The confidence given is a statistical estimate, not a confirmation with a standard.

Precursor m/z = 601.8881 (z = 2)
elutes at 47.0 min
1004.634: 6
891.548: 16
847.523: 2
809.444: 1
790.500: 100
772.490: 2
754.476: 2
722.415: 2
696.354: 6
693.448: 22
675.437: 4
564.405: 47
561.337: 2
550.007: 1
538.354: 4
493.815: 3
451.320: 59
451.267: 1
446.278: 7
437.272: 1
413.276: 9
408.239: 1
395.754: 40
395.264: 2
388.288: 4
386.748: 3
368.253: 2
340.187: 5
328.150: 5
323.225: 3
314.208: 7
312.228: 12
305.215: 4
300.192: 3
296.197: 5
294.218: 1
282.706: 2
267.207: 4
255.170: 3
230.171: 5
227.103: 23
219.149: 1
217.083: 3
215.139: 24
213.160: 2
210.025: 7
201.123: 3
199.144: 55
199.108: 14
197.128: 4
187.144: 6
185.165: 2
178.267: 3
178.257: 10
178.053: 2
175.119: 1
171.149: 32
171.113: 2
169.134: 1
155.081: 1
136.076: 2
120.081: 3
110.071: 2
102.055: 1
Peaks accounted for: 102.06 E immonium, 171.11 int(TP-CO), 171.15 a2, 185.17 int(VI-CO), 187.14 int(IT-CO), 197.13 int(IT-H2O), 199.11 int(TP), 199.14 b2, 213.16 int(VI), 215.14 int(IT), 227.10 int(PE), 294.22 b3-H2O, 296.20 int(VIT-H2O), 305.22 cleaved tag, 312.23 b3, 314.21 int(VIT), 328.15 int(TPE), 340.19 int(PEI), 386.75 y4-H2O²⁺, 395.26 b4-H2O, 395.75 y4²⁺, 413.28 b4, 437.27 y5-H2O²⁺, 446.28 y5²⁺, 451.32 y1, 493.82 y6-H2O²⁺, 564.41 y2, 675.44 y3-H2O, 693.45 y3, 772.49 y4-H2O, 790.50 y4, 891.55 y5, 1004.63 y6
Candidate: VVITPEIK(+304.21) (firm)
PTMs: a TMTpro tag on K8
Monoisotopic mass: 1201.7607 Da
Precursor mass error: +0.8 ppm
Explained intensity: 86%
Cleavages seen: 6 of 7
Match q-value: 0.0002
Protein match: Myomesin-1 (Myom1, Q62234)
Species: Mus musculus
Order not fixed by the main ion series: none

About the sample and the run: In terms of species, the sample is from Mus musculus. The digestion used trypsin. Setup: Orbitrap Fusion Lumos, HCD.